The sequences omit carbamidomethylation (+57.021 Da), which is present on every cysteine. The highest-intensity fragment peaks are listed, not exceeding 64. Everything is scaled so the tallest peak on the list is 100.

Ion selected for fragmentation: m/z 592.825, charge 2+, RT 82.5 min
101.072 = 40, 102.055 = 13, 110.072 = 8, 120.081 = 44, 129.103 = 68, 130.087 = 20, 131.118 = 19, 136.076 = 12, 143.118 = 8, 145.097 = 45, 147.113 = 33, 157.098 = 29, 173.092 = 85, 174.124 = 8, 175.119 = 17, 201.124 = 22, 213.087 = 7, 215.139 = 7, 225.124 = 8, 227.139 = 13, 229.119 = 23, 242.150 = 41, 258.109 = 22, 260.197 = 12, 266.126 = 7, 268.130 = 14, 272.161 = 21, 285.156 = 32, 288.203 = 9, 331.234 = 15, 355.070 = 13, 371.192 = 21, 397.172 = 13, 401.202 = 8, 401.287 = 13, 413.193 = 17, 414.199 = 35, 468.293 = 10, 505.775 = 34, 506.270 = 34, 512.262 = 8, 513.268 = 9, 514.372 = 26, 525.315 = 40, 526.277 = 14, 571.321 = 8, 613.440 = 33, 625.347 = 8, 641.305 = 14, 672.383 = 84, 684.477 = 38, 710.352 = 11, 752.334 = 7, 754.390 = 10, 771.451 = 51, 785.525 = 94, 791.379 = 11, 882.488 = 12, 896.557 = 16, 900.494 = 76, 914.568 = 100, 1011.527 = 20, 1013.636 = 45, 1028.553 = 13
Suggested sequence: (carb)-LQEVFGHAIK (secure)
Chemical formula: C54H85N15O15 | Monoisotopic mass: 1183.6350 Da | Explained intensity: 52% | Protein: Arginine--tRNA ligase, cytoplasmic (RARS1, P54136)
Peak annotations:
Q immonium: 101.072
E immonium: 102.055
H immonium: 110.072
F immonium: 120.081
a1: 129.103
y1-17: 130.087
y1: 147.113
b1: 157.098
int(EV-28): 201.124
int(EV): 229.119
int(QE): 258.109
y2: 260.197
int(GHA): 266.126
b2-17: 268.130
b2: 285.156
y3: 331.234
b3-17: 397.172
int(FGHA): 413.193
b3: 414.199
y4: 468.293
y9-18^2: 505.775
y9-17^2: 506.270
b4: 513.268
y5: 525.315
y6: 672.383
y7: 771.451
y8-18: 882.488
y8: 900.494
y9-17: 1011.527
y9: 1028.553

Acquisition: Sample: Homo sapiens. Sample conditions: material: bladder tissue; method: LC-MS/MS, Q Exactive HF. Digested with trypsin. Precursor fragmentation: HCD.